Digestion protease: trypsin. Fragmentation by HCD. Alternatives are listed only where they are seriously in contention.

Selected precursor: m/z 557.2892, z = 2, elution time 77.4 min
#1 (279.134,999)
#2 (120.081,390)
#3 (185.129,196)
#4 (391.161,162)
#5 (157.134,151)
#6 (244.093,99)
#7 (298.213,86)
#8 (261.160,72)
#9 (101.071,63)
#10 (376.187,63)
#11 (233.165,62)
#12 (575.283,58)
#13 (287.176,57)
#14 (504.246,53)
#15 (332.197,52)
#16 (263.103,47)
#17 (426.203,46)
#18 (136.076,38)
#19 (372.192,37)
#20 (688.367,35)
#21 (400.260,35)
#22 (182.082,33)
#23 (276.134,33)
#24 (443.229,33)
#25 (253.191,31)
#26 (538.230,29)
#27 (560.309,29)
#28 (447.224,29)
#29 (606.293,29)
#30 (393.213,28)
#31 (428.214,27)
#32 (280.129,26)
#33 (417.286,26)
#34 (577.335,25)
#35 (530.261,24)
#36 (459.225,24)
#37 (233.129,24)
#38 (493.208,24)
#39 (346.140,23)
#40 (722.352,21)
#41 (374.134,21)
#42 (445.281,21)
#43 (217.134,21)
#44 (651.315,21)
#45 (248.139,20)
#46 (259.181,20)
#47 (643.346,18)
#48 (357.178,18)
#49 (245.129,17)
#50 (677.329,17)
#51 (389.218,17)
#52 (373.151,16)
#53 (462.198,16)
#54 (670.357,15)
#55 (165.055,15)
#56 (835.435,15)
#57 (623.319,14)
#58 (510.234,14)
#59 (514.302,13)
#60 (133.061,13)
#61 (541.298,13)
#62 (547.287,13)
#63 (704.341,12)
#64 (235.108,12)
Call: LALFDQFPY (prob. 0.90)
Calculated mass: 1112.5542 Da; Mass error: +8.6 ppm; Bond coverage: 7 of 8; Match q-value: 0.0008; Neutral mass: 1112.564 Da; Peptide ends: one end was not made by the enzyme; Order taken from the database: L1-A2
Peak annotations:
182.082	y1
279.134	y2
426.203	y3
185.129	b2
298.213	b3
445.281	b4
560.309	b5
688.367	b6
835.435	b7
670.357	b6-H2O
157.134	a2
417.286	a4
217.134	int FP-CO
233.165	int LF-CO
235.108	int FD-CO
244.093	int DQ
245.129	int FP
248.139	int QF-CO
261.160	int LF
263.103	int FD
276.134	int QF
332.197	int ALF
376.187	int LFD
391.161	int FDQ
447.224	int ALFD
504.246	int LFDQ
538.230	int FDQF
101.071	imm Q
120.081	imm F
136.076	imm Y